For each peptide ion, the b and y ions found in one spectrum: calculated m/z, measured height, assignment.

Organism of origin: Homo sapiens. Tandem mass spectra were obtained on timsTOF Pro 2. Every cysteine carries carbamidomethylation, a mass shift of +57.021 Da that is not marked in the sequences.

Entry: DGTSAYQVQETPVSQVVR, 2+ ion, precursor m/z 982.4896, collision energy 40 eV
1. {274.187, 100.0} y2
2. {432.173, 16.7} b5
3. {784.468, 86.1} y7
4. {822.363, 91.7} b8
5. {885.515, 68.1} y8
6. {950.421, 66.7} b9
7. {1014.558, 94.4} y9
8. {1079.464, 44.4} b10
9. {1142.616, 40.3} y10
10. {1180.512, 59.7} b11

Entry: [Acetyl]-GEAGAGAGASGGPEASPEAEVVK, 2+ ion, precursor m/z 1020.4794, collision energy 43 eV
1. {229.082, 52.9} b2
2. {300.119, 100.0} b3
3. {345.250, 43.4} y3
4. {357.140, 55.1} b4
5. {428.178, 77.9} b5
6. {474.292, 35.3} y4
7. {485.199, 43.4} b6
8. {545.329, 19.1} y5
9. {556.236, 26.5} b7
10. {613.258, 65.4} b8
11. {674.372, 7.4} y6
12. {684.295, 41.2} b9
13. {771.425, 34.6} y7
14. {858.457, 43.4} y8
15. {1155.589, 29.4} y11
16. {1182.502, 20.6} b15
17. {1212.611, 6.6} y12
18. {1269.632, 43.4} y13
19. {1356.664, 16.2} y14
20. {1484.723, 16.2} y16

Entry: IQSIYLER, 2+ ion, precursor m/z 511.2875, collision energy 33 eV
1. {242.150, 38.5} b2
2. {329.182, 67.8} b3
3. {417.246, 46.4} y3
4. {580.309, 74.7} y4
5. {693.393, 54.6} y5
6. {780.425, 100.0} y6
7. {908.484, 16.8} y7

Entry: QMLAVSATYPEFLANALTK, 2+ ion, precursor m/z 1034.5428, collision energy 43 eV
1. {260.106, 51.3} b2
2. {361.245, 41.0} y3
3. {373.190, 58.1} b3
4. {432.282, 94.9} y4
5. {444.228, 81.2} b4
6. {543.296, 60.7} b5
7. {630.328, 100.0} b6
8. {701.365, 43.6} b7
9. {730.446, 9.4} y7
10. {802.413, 51.3} b8
11. {877.514, 37.6} y8
12. {965.476, 30.8} b9
13. {1062.529, 50.4} b10
14. {1103.609, 30.8} y10
15. {1266.673, 52.1} y11
16. {1367.721, 53.9} y12
17. {1438.758, 65.8} y13
18. {1525.790, 45.3} y14
19. {1695.895, 64.9} y16

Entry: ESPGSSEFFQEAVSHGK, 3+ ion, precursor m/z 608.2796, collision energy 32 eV
1. {341.193, 57.0} y3
2. {428.220, 46.5} y8++
3. {428.225, 83.3} y4
4. {458.188, 61.4} b5
5. {527.294, 17.5} y5
6. {575.288, 39.5} y10++
7. {598.331, 100.0} y6
8. {674.263, 58.8} b7
9. {683.325, 50.9} y12++
10. {726.841, 45.6} y13++
11. {727.373, 32.4} y7
12. {755.352, 71.0} y14++
13. {803.878, 33.3} y15++
14. {847.394, 60.5} y16++
15. {855.432, 24.6} y8
16. {1002.500, 43.0} y9
17. {1149.569, 66.7} y10